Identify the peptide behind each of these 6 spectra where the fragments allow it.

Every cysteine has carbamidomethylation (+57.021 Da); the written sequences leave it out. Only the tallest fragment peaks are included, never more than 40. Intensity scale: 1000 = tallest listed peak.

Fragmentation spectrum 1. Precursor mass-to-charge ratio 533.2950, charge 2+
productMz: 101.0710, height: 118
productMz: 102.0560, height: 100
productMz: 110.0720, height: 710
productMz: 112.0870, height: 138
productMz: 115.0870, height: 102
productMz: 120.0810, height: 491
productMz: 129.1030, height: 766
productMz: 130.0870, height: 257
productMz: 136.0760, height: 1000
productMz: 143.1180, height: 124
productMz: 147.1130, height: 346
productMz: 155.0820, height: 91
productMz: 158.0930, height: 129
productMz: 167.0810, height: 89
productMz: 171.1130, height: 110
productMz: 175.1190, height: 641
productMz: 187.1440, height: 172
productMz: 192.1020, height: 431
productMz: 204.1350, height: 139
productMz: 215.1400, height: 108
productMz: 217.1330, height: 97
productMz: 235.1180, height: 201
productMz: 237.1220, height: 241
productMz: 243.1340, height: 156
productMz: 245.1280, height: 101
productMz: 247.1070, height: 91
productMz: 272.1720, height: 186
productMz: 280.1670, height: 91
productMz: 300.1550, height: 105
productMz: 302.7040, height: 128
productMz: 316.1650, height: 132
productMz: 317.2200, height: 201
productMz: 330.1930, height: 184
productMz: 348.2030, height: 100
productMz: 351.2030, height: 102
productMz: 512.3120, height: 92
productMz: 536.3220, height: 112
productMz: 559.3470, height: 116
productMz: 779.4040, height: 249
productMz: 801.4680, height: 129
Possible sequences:
1. YTLELEGLK (very strong, 99%)
Marked peaks: 136.0760: imm. Y, 129.1030: y1-H2O, 147.1130: y1, 130.0870: y1-NH3, 237.1220: a2, 317.2200: y3, 801.4680: y7, 559.3470: y5, 300.1550: internal LEG, 102.0560: imm. E, 247.1070: b2-H2O

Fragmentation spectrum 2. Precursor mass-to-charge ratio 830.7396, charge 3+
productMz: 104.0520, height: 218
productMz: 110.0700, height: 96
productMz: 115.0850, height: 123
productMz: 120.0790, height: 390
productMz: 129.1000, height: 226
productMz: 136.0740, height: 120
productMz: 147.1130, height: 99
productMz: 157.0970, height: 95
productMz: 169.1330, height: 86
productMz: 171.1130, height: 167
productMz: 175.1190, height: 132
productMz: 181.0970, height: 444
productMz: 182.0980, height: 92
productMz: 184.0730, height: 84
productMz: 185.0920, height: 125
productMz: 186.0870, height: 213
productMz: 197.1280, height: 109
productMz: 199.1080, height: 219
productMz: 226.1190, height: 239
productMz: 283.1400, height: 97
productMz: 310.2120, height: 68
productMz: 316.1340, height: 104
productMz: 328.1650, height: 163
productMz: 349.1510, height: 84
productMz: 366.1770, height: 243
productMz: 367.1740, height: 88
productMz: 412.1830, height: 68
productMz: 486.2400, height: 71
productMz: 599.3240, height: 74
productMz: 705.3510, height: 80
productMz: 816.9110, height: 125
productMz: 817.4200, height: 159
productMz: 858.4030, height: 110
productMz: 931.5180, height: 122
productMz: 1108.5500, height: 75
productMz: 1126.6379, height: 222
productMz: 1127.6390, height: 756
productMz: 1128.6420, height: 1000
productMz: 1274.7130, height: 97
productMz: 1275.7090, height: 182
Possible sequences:
1. SPMLGISGDPQGELDEALEEFKK (strong, 90%)
Marked peaks: 120.0790: imm. F, 104.0520: imm. M, 817.4200: y14++ iso1, 185.0920: b2, 816.9110: y14++, 858.4030: b9, 316.1340: b3, 147.1130: y1, 283.1400: internal PQG, 157.0970: a2, 1108.5500: y9, 599.3240: b6, 486.2400: b5, 412.1830: internal PQGE

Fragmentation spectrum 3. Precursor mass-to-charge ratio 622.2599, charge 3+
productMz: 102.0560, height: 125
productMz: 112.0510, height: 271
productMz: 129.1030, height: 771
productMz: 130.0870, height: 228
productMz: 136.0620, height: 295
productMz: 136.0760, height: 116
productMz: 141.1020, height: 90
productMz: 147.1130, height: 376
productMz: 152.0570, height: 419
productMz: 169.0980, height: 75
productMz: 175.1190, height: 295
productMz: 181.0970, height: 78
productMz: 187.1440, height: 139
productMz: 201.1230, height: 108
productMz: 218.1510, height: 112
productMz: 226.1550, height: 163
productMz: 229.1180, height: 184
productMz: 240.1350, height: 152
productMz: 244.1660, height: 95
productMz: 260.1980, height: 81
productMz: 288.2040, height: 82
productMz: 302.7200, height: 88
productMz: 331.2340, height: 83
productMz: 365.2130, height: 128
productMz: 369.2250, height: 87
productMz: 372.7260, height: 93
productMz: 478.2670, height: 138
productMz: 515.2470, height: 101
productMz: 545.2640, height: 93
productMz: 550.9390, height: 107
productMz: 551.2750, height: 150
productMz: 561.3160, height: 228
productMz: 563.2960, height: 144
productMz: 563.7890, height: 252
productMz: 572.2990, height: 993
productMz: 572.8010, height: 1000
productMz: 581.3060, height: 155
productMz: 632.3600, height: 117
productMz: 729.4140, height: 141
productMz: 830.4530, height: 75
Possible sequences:
1. KEEGAEGS[Phospho]TS[Phospho]PATEALK (weak, 50%)
2. KEEGAEGST[Phospho]S[Phospho]PATEALK (very weak, 25%)
3. KEEGAEGS[Phospho]T[Phospho]SPATEALK (very weak, 15%)
Marked peaks (first sequence): 129.1030: y1-H2O, 147.1130: y1, 130.0870: y1-NH3, 240.1350: b2-H2O, 729.4140: y7, 365.2130: y7++, 102.0560: imm. E, 632.3600: y6, 515.2470: b5, 331.2340: y3, 260.1980: y2

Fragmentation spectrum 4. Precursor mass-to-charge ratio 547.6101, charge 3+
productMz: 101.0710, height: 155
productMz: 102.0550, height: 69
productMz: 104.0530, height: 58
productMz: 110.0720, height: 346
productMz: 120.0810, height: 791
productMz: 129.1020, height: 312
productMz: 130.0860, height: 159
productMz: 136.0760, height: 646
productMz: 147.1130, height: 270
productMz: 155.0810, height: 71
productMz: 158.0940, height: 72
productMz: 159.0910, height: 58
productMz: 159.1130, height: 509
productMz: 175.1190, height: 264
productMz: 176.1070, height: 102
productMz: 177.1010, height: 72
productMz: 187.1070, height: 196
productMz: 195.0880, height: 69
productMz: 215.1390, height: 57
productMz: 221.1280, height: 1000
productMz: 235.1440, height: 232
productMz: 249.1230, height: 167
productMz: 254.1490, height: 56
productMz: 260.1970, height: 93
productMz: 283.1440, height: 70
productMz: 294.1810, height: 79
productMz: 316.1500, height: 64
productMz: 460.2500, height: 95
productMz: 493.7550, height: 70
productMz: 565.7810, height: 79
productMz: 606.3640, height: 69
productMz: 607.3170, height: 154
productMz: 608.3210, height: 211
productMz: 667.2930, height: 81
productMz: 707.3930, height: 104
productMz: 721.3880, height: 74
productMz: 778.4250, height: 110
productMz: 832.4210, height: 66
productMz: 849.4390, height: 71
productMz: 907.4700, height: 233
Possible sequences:
1. TFYVSGHQDFAGALK (very strong, 99%)
Marked peaks: 221.1280: a2, 120.0810: imm. F, 136.0760: imm. Y, 159.1130: internal VS-CO, 110.0720: imm. H, 129.1020: y1-H2O, 147.1130: y1, 187.1070: internal VS, 249.1230: b2, 130.0860: y1-NH3, 101.0710: imm. Q, 260.1970: y2, 565.7810: y11++, 721.3880: y7, 849.4390: y8, 493.7550: y9++, 606.3640: y6, 195.0880: internal GH, 832.4210: y8-NH3

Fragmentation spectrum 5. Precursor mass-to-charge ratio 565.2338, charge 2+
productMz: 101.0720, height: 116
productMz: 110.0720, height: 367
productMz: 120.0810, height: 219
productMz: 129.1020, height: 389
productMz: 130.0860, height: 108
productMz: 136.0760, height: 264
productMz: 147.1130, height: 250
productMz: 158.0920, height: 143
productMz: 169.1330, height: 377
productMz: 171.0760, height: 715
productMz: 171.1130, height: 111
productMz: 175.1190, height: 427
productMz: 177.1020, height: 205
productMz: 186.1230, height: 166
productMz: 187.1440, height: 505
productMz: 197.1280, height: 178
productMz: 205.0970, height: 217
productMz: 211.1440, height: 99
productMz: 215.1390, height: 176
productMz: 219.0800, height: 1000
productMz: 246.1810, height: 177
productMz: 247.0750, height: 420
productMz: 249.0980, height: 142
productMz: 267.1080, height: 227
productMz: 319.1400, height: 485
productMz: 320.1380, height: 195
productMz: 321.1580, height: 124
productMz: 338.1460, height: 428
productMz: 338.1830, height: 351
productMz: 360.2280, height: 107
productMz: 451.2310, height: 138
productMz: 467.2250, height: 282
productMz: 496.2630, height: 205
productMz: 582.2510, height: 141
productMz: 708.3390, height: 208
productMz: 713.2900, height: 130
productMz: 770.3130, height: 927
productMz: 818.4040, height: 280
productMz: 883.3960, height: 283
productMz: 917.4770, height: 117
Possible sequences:
1. DMIGMDEYR (very strong, 99%)
Marked peaks: 219.0800: a2, 770.3130: y6, 175.1190: y1, 247.0750: b2, 338.1830: y2, 883.3960: y7, 467.2250: y3, 136.0760: imm. Y, 158.0920: y1-NH3, 582.2510: y4, 713.2900: y5, 321.1580: y2-NH3

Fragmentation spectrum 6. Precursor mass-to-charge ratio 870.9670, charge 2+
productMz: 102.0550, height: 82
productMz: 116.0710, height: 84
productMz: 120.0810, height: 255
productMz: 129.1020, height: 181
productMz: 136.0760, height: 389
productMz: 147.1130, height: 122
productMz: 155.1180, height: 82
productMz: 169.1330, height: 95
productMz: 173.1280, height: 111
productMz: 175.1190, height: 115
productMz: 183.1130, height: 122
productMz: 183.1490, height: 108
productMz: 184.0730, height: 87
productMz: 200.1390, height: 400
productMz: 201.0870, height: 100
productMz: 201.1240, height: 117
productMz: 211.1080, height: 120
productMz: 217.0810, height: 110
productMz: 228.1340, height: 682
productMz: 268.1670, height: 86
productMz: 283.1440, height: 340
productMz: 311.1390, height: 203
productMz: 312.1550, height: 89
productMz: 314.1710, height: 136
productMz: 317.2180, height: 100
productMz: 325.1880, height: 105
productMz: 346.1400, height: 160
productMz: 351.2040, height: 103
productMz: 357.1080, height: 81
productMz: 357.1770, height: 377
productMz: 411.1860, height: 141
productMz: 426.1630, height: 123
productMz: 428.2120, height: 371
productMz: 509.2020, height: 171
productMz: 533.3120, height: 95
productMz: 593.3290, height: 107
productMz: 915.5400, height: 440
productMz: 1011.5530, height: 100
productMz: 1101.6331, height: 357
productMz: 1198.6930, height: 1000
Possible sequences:
1. YFDTIPVATSLCILK (strong, 90%)
Marked peaks: 136.0760: imm. Y, 1101.6331: y10, 283.1440: a2, 120.0810: imm. F, 311.1390: b2, 129.1020: y1-H2O, 509.2020: b4-H2O, 426.1630: b3, 147.1130: y1, 533.3120: y4, 268.1670: internal PVA

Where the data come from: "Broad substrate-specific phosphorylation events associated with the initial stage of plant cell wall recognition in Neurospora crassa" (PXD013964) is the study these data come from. Source species: Neurospora crassa. Digested with trypsin. Data were collected on Q Exactive.